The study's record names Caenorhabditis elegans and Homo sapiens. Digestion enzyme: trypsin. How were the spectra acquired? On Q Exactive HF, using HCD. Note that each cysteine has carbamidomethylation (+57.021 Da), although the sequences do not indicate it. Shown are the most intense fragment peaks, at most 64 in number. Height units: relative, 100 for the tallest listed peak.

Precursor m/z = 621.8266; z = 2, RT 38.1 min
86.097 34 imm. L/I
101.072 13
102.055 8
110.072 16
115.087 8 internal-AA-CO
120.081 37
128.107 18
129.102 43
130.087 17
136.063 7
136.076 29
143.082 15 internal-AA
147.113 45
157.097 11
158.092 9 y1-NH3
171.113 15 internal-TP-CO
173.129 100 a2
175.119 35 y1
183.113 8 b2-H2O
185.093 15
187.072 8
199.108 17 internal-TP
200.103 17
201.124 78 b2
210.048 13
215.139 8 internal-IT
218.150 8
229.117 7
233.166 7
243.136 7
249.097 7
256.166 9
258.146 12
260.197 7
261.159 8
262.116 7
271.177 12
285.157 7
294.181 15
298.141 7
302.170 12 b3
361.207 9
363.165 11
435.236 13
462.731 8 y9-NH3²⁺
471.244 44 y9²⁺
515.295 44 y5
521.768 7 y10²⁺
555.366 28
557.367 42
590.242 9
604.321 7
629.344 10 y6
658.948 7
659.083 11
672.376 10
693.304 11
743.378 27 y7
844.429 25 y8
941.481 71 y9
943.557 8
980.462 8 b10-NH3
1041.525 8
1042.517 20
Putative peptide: SITPTNNPTAAR 99%
Formula: C51H87N17O19; Error: +1.8 ppm; Share of listed intensity explained: 49%; Bond coverage: 7 of 11; Residues the ladder does not order: S1-I2, P8-A11